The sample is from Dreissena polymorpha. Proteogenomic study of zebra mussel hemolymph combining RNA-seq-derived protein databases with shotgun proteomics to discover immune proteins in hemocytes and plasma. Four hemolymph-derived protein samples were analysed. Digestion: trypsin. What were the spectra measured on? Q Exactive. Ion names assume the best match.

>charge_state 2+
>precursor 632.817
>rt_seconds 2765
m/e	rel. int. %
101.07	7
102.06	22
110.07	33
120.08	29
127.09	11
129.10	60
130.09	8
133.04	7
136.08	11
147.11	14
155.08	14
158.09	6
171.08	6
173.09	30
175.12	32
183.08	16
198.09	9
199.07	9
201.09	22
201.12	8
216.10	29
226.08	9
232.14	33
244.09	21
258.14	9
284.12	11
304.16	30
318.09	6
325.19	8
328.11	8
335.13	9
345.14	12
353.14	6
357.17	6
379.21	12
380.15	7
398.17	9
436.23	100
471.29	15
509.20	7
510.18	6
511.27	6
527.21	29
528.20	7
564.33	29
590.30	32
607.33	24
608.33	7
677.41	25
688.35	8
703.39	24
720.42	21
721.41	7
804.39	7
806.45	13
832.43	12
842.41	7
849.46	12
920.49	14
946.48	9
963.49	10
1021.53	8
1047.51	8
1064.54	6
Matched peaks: none
Candidate: no confident match